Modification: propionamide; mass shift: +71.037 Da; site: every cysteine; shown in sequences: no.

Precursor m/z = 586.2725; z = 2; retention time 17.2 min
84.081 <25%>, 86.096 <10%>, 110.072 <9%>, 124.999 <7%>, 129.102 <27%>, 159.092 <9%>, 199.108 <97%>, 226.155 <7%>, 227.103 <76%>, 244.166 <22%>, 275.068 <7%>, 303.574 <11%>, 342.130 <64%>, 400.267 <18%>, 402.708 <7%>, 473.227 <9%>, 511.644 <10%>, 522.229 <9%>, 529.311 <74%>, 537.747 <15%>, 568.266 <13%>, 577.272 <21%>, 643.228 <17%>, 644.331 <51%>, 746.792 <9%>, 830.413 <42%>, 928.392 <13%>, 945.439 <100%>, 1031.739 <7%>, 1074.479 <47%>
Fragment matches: y2 at 244.17, y3 at 400.27, y4 at 529.31, y5 at 644.33, y6 at 830.41, y7 at 945.44, y7^2+ at 473.23, y8 at 1074.48, y8^2+ at 537.75, b2 at 227.10, b3 at 342.13, b5 at 643.23, b7 at 928.39, y1-18 at 129.10, y2-18 at 226.16, a2 at 199.11, p-18^2+ at 577.27, imm K-17 at 84.08, imm W at 159.09
Candidates:
1. PEDWDERPK: almost certain
Matched intensity: 88%; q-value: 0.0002; Neutral mass: 1170.530 Da; Order not shown by the fragments: P8-K9

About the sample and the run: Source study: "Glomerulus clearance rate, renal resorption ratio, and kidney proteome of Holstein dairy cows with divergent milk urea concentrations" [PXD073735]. The sample material stems from Bos taurus. The sample: strain: German Holstein; material: kidney cortex and medulla; medium: total mixed ration, 15% crude protein. The proteins were cleaved with trypsin. The instrument in this experiment was Q Exactive HF.